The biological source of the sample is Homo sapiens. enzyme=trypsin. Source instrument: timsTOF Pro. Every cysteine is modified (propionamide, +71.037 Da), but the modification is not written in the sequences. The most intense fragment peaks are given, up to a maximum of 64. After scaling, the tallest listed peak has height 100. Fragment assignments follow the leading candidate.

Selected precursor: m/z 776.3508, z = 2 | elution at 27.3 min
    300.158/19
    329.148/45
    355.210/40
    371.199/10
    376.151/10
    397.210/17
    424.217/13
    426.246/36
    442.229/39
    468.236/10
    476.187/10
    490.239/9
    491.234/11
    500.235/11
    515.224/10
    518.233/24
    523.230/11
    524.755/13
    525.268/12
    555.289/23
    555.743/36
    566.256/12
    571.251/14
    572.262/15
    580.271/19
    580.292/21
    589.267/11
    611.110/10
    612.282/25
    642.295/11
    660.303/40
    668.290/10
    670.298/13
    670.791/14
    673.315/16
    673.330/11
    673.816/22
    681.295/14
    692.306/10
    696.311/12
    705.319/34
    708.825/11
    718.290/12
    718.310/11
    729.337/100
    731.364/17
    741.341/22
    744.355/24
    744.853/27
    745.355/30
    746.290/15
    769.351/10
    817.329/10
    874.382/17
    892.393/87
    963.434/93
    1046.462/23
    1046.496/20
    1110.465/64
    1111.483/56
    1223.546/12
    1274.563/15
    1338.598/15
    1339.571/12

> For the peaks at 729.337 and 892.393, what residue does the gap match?
The difference is 163.056, which corresponds to tyrosine (Y), residue mass 163.063.

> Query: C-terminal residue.
K, lysine.

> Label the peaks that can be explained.
355.210 is y3 +HAK | 426.246 is y4 +A | 555.289 is y5 +E | 729.337 is y6 +C | 892.393 is y7 +Y | 963.434 is y8 +A | 1110.465 is y9 +M(ox) | 555.743 is y9^2 | 1223.546 is y10 +L | 612.282 is y10^2 | 1338.598 is y11 +D | 705.319 is y12^2 +A | 329.148 is b4 | 442.229 is b5 +L | 589.267 is b6 +M(ox) | 660.303 is b7 +A | 874.382 is y7-18 | 673.315 is y12-64^2 | 696.311 is y12-18^2 | 424.217 is b5-18 | 525.268 is b6-64 | 571.251 is b6-18 | 642.295 is b7-18 | 744.355 is precursor-64^2 | 300.158 is int. ADL | 376.151 is int. DLM(ox) | 673.816 is y12-64^2 M+1 | 744.853 is precursor-64^2 M+1 | 745.355 is precursor-64^2 M+2

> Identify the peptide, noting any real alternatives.
AAADLM(ox)AYCEAHAK [99%]

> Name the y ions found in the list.
y3, y4, y5, y6, y7, y8, y9, y10, y11 and y12.

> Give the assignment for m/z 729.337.
The peak at m/z 729.337 is assigned to y6, which represents the last 6 residues (CEAHAK), charge 1+.